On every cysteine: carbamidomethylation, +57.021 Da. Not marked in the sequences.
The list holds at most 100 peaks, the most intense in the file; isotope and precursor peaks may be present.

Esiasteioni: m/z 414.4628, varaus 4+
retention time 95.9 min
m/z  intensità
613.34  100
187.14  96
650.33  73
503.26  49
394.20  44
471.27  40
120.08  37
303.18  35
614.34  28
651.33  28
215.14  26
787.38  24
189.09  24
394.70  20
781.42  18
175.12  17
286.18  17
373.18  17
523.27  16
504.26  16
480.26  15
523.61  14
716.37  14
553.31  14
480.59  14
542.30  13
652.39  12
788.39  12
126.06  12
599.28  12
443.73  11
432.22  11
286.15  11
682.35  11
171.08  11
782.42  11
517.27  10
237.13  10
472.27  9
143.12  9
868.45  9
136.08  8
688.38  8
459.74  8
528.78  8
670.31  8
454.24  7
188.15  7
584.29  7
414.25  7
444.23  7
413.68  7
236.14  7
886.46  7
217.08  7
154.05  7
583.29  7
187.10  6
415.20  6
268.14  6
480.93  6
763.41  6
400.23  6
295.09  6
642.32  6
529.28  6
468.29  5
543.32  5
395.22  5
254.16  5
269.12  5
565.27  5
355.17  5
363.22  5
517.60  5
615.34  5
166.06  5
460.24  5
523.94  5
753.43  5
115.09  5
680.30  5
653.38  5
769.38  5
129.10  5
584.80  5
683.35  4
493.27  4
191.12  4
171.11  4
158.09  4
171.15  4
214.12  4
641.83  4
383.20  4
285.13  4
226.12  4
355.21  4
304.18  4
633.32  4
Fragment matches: {"175.12": "y1", "303.18": "y2", "432.22": "y3", "503.26": "y4", "650.33": "y5", "787.38": "y6", "394.20": "y6++", "886.46": "y7", "443.73": "y7++", "641.83": "y11++", "480.26": "y12+++", "523.27": "y13+++", "217.08": "b2", "373.18": "b3", "187.10": "b3++", "769.38": "b7", "868.45": "b8", "158.09": "y1-NH3", "286.15": "y2-NH3", "584.29": "y10-H2O++", "633.32": "y11-NH3++", "355.17": "b3-H2O", "189.09": "a2", "383.20": "int ERP", "120.08": "imm(F)", "304.18": "y2 13C", "394.70": "y6++ 13C", "444.23": "y7++ 13C", "480.59": "y12+++ 13C", "480.93": "y12+++ 13C2", "504.26": "y4 13C", "523.61": "y13+++ 13C", "523.94": "y13+++ 13C2", "584.80": "y10-H2O++ 13C", "642.32": "y11++ 13C", "651.33": "y5 13C", "788.39": "y6 13C"}
ID: SERPS[Formyl]AIVHFAEQR
Probability: 85%
Alternatives: none found
Monoisotopic mass: 1653.8223 Da; Cleavages seen: 10 of 13; Observed mass: 1653.822 Da; Order not fixed by the main ion series: P4-I7

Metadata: The proteins underwent trypsin digestion. Fragmentation was carried out by HCD, with Q Exactive as the instrument.